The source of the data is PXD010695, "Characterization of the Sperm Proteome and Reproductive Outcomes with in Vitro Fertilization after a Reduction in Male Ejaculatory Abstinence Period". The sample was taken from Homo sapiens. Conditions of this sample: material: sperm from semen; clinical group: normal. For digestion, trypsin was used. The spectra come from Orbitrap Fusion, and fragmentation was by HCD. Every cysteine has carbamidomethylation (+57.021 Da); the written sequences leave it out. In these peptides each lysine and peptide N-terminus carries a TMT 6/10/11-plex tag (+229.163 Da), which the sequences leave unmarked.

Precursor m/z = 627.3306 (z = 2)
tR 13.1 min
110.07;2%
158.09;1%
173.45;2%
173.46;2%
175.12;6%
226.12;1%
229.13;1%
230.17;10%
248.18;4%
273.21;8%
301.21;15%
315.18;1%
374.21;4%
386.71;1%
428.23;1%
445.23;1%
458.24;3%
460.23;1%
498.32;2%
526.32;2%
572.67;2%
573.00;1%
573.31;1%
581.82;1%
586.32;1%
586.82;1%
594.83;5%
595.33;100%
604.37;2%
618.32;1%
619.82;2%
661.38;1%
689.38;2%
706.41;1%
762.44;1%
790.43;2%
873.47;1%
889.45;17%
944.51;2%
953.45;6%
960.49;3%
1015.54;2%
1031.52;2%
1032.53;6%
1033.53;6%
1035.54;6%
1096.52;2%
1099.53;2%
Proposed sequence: APQYTM(ox)AAR
Posterior probability: 99%
Lower-ranked matches: nothing close
Modifications: oxidation on M6
Formula: C51[13C]4H89N14[15N]O16S
Matched intensity: 72%
Bond coverage: 5 of 8
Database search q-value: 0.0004
Protein: Ciliary microtubule associated protein 1A (CIMAP1A, Q96PU9)
Position in protein: 197-205
Taxon: Homo sapiens
Measured neutral mass: 1252.647 Da
Stretches of unproven order: P2-Q3, M6-A8
Fragment assignments:
- y1-NH3, 158.09
- y1, 175.12
- y2-NH3, 229.13
- intact tag, 230.17
- a1, 273.21
- b1, 301.21
- a3, 498.32
- b3, 526.32
- parent-CH4SO²⁺, 595.33
- parent-H2O²⁺, 618.32
- a4, 661.38
- b4, 689.38
- a5, 762.44
- b5, 790.43
- b6-CH4SO, 873.47
- y8-CH4SO, 889.45
- b7-CH4SO, 944.51
- y8, 953.45
- b8-CH4SO, 1015.54